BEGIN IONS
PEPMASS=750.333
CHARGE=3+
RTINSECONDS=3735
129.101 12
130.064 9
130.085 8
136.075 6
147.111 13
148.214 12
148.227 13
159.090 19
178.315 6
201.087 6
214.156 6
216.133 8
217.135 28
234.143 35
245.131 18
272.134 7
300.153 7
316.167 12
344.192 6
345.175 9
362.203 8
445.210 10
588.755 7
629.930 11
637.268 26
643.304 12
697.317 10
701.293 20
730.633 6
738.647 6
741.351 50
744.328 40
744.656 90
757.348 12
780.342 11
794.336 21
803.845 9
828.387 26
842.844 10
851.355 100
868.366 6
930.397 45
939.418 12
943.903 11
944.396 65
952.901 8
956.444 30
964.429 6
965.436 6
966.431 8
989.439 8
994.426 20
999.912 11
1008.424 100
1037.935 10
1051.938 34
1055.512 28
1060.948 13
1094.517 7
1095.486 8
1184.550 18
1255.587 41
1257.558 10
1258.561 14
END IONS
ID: RDLEEMC[+125.0477]RDQWNWQSK
Est. probability: 99%
Modifications: N-ethylmaleimide on C7; Formula: C95H141N29O31S2; Share of listed intensity explained: 55%; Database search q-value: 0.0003; Residues the ladder does not order: R1-D2, L3-E4, M6-D9
Marked peaks: 147.111 y1, 234.143 y2, 362.203 y3, 803.845 y11++, 868.366 y12++, 989.439 y14++, 272.134 b2, 643.304 b5, 637.268 b9++, 701.293 b10++, 794.336 b11++, 851.355 b12++, 944.396 b13++, 1008.424 b14++, 1051.938 b15++, 129.101 y1-H2O, 130.085 y1-NH3, 216.133 y2-H2O, 344.192 y3-H2O, 345.175 y3-NH3, 1037.935 y15-H2O++, 842.844 b12-NH3++, 999.912 b14-NH3++, 744.328 precursor-H2O+++, 744.656 precursor-NH3+++, 159.090 Imm-W
Apparently also in the isolation window: MLAEVQANFDAYK (2+, m/z 750.36): 245.131 b2, 316.167 b3, 445.210 b4, 757.348 y6, 828.387 y7, 956.444 y8, 1055.512 y9, 1184.550 y10, 1255.587 y11

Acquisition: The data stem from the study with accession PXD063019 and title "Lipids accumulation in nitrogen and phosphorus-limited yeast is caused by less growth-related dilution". Species listed for the study: Yarrowia lipolytica and Rhodotorula toruloides. The protease used was trypsin. The spectra were recorded with HCD fragmentation.